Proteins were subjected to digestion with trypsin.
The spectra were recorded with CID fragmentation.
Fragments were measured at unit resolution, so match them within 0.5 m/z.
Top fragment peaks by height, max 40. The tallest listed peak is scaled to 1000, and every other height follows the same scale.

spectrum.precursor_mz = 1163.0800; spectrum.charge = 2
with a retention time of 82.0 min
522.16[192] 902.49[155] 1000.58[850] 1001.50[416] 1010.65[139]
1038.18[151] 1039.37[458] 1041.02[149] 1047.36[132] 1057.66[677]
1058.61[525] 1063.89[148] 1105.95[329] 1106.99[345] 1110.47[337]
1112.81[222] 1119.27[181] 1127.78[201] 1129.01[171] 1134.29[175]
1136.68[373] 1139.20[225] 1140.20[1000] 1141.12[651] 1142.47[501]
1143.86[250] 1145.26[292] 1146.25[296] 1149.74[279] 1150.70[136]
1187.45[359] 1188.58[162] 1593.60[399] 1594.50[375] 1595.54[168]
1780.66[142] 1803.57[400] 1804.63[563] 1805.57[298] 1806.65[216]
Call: NPNPVPIPLVDMNYLVDSDGR [highly likely]
PTMs: none; Chemical formula: C102H161N27O33S; Mass error: -0.7 ppm; Intensity explained: 26%; Backbone bonds with an ion: 5 of 20; Precursor neutral mass: 2324.145 Da; Stretches of unproven order: P4-V5, P6-I7, P8-R21
Peak assignments: {"b(5)": 522.16, "y(16)(2+)": 902.49, "y(18)(2+)": 1000.58, "y(19)(2+)": 1057.66, "y(20)(2+)": 1105.95, "y(14)": 1593.60, "y(14)+i": 1594.50, "y(16)": 1803.57}